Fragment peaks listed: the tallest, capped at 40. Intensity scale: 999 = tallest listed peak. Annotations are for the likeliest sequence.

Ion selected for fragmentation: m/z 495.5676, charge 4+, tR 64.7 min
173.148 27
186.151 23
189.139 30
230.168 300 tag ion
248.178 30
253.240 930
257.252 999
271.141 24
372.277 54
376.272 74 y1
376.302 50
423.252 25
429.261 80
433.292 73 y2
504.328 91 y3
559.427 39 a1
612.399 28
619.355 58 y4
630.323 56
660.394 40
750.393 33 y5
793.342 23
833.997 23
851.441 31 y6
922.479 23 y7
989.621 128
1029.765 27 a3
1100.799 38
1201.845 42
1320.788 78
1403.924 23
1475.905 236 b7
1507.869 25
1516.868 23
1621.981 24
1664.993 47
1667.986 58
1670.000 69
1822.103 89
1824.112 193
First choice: [TMT6plex]-K[TMT6plex]LK[TMT6plex]ATMDAGK[TMT6plex]
Assignment confidence: 0.99
Mods: a TMT 6/10/11-plex tag on the N-terminus, a TMT 6/10/11-plex tag on K1, a TMT 6/10/11-plex tag on K3 and a TMT 6/10/11-plex tag on K10
Species: Homo sapiens

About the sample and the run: Sample: Homo sapiens. The study searches for MHC class I-presented tumor-specific antigens in colorectal cancer using a proteogenomic approach with personalized RNA-seq databases. Immunopeptidomes were profiled from colorectal cancer cell lines (four TMT-multiplexed technical replicates per line) and from patient tumors with matched normal adjacent tissue multiplexed in one run per patient. The digest was prepared with trypsin. Spectra from Orbitrap Exploris 480.